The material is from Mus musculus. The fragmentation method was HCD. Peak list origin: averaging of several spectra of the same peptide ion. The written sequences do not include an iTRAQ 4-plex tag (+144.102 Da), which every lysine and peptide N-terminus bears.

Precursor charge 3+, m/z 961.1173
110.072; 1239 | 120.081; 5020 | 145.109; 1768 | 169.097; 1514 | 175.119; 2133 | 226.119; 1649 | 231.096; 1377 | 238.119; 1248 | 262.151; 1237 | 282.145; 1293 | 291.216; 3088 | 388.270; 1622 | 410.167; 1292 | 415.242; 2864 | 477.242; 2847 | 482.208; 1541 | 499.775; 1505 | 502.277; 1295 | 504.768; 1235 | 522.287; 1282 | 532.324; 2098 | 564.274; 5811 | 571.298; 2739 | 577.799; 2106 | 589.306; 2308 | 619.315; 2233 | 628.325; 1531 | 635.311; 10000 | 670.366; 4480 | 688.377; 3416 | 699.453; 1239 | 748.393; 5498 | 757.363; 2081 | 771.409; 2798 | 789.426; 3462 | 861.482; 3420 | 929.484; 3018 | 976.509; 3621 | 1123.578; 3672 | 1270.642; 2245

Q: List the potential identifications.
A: AAQSSVTAS[Phospho]PQTEEFFDLIASSQSR
Probability: 98%

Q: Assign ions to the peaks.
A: 635.311 is y6 | 564.274 is y5 | 748.393 is y7 | 120.081 is immonium F | 670.366 is b6-H2O | 1123.578 is y10 | 976.509 is y9 | 789.426 is b7 | 861.482 is y8 | 688.377 is b6 | 929.484 is b9-H3PO4 | 415.242 is b3 | 477.242 is y4 | 771.409 is b7-H2O | 571.298 is b5-H2O | 589.306 is b5 | 1270.642 is y11 | 175.119 is y1 | 145.109 is cleaved tag | 226.119 is internal PQ | 231.096 is internal TE | 502.277 is b4 | 410.167 is internal FFD | 262.151 is y2

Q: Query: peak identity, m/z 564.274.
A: m/z 564.274, ion y5, the last 5 residues (SSQSR), charge 1+.

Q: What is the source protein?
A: G-protein-signaling modulator 1 (Gpsm1, Q6IR34), residues 535 to 559.